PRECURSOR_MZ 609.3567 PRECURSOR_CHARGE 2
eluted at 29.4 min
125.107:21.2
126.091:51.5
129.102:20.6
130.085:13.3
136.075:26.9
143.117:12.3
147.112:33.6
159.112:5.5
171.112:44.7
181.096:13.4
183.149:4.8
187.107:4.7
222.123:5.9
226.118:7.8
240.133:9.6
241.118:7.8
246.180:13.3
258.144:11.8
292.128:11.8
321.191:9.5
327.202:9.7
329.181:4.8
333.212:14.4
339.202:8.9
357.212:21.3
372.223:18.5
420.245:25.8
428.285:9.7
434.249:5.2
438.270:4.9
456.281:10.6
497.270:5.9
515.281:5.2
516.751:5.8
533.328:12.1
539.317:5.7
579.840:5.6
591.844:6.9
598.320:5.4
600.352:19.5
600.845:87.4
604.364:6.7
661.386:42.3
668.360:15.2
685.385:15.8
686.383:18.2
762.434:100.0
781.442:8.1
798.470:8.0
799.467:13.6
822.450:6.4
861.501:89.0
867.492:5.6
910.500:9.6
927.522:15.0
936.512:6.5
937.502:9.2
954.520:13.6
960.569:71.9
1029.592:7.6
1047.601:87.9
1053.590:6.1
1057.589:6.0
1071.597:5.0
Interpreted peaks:
mz,ion
147.112,y1
246.180,y2
333.212,y3
420.245,y4
533.328,y5
604.364,y6
661.386,y7
762.434,y8
861.501,y9
960.569,y10
1047.601,y11
171.112,b1
258.144,b2
357.212,b3
456.281,b4
685.385,b7
798.470,b8
1071.597,b11
129.102,y1-H2O
130.085,y1-NH3
1029.592,y11-H2O
240.133,b2-H2O
241.118,b2-NH3
339.202,b3-H2O
438.270,b4-H2O
539.317,b5-H2O
668.360,b7-NH3
781.442,b8-NH3
867.492,b9-H2O
434.249,b9-H2O++
954.520,b10-H2O
1053.590,b11-H2O
143.117,a1
428.285,a4
600.352,precursor-H2O++
600.845,precursor-NH3++
159.112,int. SV-CO
187.107,int. SV
329.181,int. VTGA
Candidate peptides:
* [Acetyl]-KSVVTGAISSVK (90%)
Modifications: acetylation on the N-terminus
Elemental formula: C53H96N14O18
Cleavages seen: 11 of 11
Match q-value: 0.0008
Source protein: SusC-like TonB-dependent receptor (Fjoh_1560, A5FJN2)
Position in protein: 115-126
Precursor neutral mass: 1216.699 Da
Residues the ladder does not order: none

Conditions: This one is from Flavobacterium johnsoniae UW101. Recorded for this sample: strain: UW101; extract: SDS-PAGE gel bands, trypsin digest. The sample was digested using trypsin. Instrument used: Orbitrap Fusion Lumos.